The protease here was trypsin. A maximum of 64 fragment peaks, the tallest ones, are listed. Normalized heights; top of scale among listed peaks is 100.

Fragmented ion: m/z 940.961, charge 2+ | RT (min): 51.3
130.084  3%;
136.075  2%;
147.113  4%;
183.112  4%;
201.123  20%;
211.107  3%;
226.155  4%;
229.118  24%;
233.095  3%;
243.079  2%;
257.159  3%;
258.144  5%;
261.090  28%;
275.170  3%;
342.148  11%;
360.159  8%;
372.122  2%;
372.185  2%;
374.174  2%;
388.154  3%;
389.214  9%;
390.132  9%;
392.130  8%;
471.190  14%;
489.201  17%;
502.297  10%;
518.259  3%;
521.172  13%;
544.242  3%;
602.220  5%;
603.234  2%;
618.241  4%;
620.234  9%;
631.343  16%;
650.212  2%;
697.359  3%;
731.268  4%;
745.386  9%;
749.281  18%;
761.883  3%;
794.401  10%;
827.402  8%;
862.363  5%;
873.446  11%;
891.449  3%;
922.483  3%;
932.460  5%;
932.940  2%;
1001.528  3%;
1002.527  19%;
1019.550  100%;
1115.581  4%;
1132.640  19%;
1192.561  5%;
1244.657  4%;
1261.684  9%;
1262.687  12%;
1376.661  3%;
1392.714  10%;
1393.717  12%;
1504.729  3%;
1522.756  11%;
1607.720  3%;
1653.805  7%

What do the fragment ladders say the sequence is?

The precursor sits at m/z 940.961 with charge 2+, so the neutral mass is 1879.907 Da.

y ions: C-terminus first, starting mass water plus a proton (19.018):
y1 147.113: +128.095 = K
y2 275.170: +128.057 = Q
y3 389.214: +114.044 = N
y4 502.297: +113.083 = L/I
y5 631.343: +129.046 = E
y6 794.401: +163.058 = Y
y7 922.483: +128.082 = K
y8 1019.550: +97.067 = P
y9 1132.640: +113.090 = L/I
y10 1261.684: +129.044 = E
y11 1392.714: +131.030 = M
Subtracting the last y ion from MH+: 488.20 = an unresolved gap

b ions: N-terminus first, starting mass one proton (1.007):
b2 229.118: +228.111 = a mass that would fit D + L/I, or E + V, or M + P
b3 360.159: +131.041 = M
b4 489.201: +129.042 = E
b5 620.234: +131.033 = M
b6 749.281: +129.047 = E
b7 862.363: +113.082 = L/I

So far the sequence reads [228.111 Da]MEMELPKYELNQK, with masses in place of the unread parts. I and L are not distinguished.

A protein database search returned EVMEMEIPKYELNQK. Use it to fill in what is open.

EV accounts for the 228.111 gap (calc. 228.111).
Total: 1879.906 Da calculated, 1879.907 Da from the precursor.

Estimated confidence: 0.99
Fragment assignments: 1019.550 = y(8) | 261.090 = internal-ME | 229.118 = b(2) | 201.123 = a(2) | 1002.527 = y(8)-17 | 1132.640 = y(9) | 749.281 = b(6) | 489.201 = b(4) | 631.343 = y(5) | 471.190 = b(4)-18 | 521.172 = internal-MEME | 1262.687 = y(10) M+1 | 1393.717 = y(11) M+1 | 342.148 = b(3)-18 | 794.401 = y(6) | 1392.714 = y(11) | 502.297 = y(4) | 1261.684 = y(10) | 389.214 = y(3) | 745.386 = internal-PKYELN | 620.234 = b(5) | 390.132 = internal-EME | 360.159 = b(3) | 392.130 = internal-MEM | 862.363 = b(7) | 258.144 = y(2)-17 | 932.460 = precursor-17^2+ | 602.220 = b(5)-18 | 731.268 = b(6)-18 | 226.155 = internal-PK | 1244.657 = y(10)-17 | 147.113 = y(1) | 257.159 = y(2)-18 | 275.170 = y(2) | 518.259 = internal-PKYE | 1504.729 = y(12)-17 | 1001.528 = y(8)-18 | 233.095 = internal-ME-28 | 922.483 = y(7) | 130.084 = y(1)-17 | 211.107 = b(2)-18 | 136.075 = imm Y | 374.174 = internal-MEI | 372.122 = internal-EME-18 | 243.079 = internal-ME-18 | 372.185 = y(3)-17